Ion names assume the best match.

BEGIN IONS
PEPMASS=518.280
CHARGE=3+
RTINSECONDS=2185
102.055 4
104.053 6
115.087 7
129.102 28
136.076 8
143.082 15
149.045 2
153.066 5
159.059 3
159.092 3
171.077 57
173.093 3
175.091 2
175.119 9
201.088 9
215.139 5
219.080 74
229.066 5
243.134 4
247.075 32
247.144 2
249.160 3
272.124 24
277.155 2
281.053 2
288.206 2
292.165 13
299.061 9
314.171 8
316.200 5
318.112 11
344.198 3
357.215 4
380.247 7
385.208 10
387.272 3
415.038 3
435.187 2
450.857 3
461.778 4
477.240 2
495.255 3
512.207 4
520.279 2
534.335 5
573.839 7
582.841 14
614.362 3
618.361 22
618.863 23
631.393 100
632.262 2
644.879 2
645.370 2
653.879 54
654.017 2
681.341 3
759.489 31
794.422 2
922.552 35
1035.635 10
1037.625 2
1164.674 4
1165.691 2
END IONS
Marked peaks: y1 +R (175.12); y2 +I (288.21); y3 +V (387.27); y4 +F (534.34); y5 +P (631.39); y5++ (316.20); y6 +K (759.49); y6++ (380.25); y7 +Y (922.55); y7++ (461.78); y8 +L (1035.64); y9 +E (1164.67); y9++ (582.84); y10++ +A (618.36); y11++ +A (653.88); b2 +DM (247.08); b3 +A (318.11); y5-NH3 (614.36); y9-H2O++ (573.84); y11-H2O++ (644.88); y11-NH3++ (645.37); b2-H2O (229.07); b12-NH3++ (681.34); a2 (219.08); AA-CO internal (115.09); AA internal (143.08); AE-CO internal (173.09); AE internal (201.09); EL-CO internal (215.14); EL internal (243.13); FV internal (247.14); LY-CO internal (249.16); AAE internal (272.12); LY internal (277.16); YK internal (292.17); AEL internal (314.17); PFV internal (344.20); AAEL internal (385.21); imm. E (102.06); imm. M (104.05); imm. Y (136.08); y10++ iso1 (618.86)
Call: DMAAELYKPFVIR (0.99)
Modified residues: none
Elemental formula: C72H113N17O19S
Cleavages seen: 11 of 12
Taxon: Cellulophaga lytica

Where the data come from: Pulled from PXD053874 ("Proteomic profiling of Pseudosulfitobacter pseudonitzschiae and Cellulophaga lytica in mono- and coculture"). Species listed for the study: Cellulophaga lytica and Pseudosulfitobacter pseudonitzschiae. The study examines how coculture on agar affects the proteomes of the marine bacteria Pseudosulfitobacter pseudonitzschiae SW and Cellulophaga lytica PlyA2, which interact through microbial hitchhiking. Monocultures of each strain and cocultures were grown on rich marine agar, with four biological replicate plates per condition, and analysed by label-free shotgun proteomics. Proteins were digested with trypsin. Precursors were fragmented using HCD; instrument: Orbitrap Exploris 480.